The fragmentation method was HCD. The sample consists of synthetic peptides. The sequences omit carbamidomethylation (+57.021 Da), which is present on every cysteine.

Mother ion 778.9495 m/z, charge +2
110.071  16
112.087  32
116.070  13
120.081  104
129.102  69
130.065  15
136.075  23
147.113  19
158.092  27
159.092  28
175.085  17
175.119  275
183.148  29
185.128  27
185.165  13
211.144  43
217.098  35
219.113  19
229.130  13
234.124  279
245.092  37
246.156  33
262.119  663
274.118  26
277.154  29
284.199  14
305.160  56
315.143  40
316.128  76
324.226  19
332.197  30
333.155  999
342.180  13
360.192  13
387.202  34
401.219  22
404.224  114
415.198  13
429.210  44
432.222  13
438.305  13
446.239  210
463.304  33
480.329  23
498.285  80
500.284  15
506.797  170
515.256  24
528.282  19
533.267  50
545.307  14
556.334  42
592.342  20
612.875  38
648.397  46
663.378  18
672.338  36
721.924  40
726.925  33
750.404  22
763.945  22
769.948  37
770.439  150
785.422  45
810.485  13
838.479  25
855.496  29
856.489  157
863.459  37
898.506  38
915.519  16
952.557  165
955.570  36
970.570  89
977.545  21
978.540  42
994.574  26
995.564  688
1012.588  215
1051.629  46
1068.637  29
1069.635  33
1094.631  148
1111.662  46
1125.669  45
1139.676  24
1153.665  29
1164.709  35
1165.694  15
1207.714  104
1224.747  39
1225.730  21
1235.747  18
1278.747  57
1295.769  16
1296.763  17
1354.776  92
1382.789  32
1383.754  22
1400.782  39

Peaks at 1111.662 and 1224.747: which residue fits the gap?
A difference of 113.085 is observed; it matches leucine or isoleucine (L/I), residue mass 113.084.

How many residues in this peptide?
14 residues in total.

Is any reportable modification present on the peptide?
None to report.

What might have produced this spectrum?
NFALVPLLREASAR
Match confidence: 0.99

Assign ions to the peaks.
  175.119 y1
  246.156 y2
  404.224 y4
  533.267 y5
  1012.588 y9
  506.797 y9++
  1111.662 y10
  556.334 y10++
  1224.747 y11
  612.875 y11++
  1295.769 y12
  648.397 y12++
  721.924 y13++
  262.119 b2
  333.155 b3
  446.239 b4
  545.307 b5
  1153.665 b10
  1382.789 b13
  158.092 y1-NH3
  229.130 y2-NH3
  387.202 y4-NH3
  515.256 y5-H2O
  672.338 y6-NH3
  785.422 y7-NH3
  898.506 y8-NH3
  994.574 y9-H2O
  995.564 y9-NH3
  498.285 y9-NH3++
  1094.631 y10-NH3
  1207.714 y11-NH3
  1278.747 y12-NH3
  245.092 b2-NH3
  315.143 b3-H2O
  316.128 b3-NH3
  429.210 b4-NH3
  528.282 b5-NH3
  234.124 a2
  305.160 a3
  1125.669 a10
  1354.776 a13
  769.948 p-H2O++
  770.439 p-NH3++
  183.148 int(PL-CO)
  185.128 int(AL)
  211.144 int(PL)
  219.113 int(FA)
  284.199 int(ALV)
  324.226 int(PLL)
  332.197 int(FAL)
  480.329 int(PLLR)
  112.087 Imm-R-NH3
  120.081 Imm-F
  1296.763 y12 13C

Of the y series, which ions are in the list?
y1, y2, y4, y5, y9, y10, y11, y12 and y13.

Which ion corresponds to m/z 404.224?
The ion at m/z 404.224 is y4, corresponding to the last 4 residues (ASAR), charge 1+.

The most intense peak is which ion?
m/z 333.155 corresponds to b3, i.e. the first 3 residues (NFA), charge 1+.